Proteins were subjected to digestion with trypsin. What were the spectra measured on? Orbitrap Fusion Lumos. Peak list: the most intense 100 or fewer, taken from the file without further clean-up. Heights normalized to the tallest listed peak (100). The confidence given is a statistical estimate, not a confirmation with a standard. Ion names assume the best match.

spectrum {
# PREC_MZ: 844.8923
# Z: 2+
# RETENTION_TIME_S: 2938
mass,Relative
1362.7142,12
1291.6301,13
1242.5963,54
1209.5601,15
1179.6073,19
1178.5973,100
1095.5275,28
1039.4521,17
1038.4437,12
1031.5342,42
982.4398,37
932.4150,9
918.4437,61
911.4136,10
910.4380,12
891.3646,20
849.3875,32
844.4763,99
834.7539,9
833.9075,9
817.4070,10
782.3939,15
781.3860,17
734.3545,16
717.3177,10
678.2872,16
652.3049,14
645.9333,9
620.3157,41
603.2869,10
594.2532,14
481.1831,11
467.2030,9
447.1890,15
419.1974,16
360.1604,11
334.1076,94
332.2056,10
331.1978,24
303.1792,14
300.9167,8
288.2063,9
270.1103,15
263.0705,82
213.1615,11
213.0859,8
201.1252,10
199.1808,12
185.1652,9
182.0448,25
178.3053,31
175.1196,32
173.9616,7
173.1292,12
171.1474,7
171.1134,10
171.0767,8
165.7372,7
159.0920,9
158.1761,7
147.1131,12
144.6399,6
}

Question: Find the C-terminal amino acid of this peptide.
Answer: Arginine, i.e. R.

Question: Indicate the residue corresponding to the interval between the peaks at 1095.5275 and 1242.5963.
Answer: The separation is 147.0688, consistent with phenylalanine (F) at residue mass 147.0684.

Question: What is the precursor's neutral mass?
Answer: Evaluating 2 × (m/z − 1.00728) gives 1687.770 Da.

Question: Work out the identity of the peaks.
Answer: 175.1196 -> y1 | 263.0705 -> b2 | 270.1103 -> b3-64 | 303.1792 -> y3 | 334.1076 -> b3 | 419.1974 -> a4 | 447.1890 -> b4 | 603.2869 -> y6-17 | 620.3157 -> y6 | 734.3545 -> y7 | 918.4437 -> y9-64 | 982.4398 -> y9 | 1031.5342 -> y10-64 | 1095.5275 -> y10 | 1178.5973 -> y11-64 | 1179.6073 -> y11-64 M+1 | 1242.5963 -> y11 | 1362.7142 -> y13-64

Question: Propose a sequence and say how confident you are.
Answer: DM(ox)AIFITM(ox)NPGYAGR (high, 99%)

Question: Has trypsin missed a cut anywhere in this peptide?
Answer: No missed cleavages.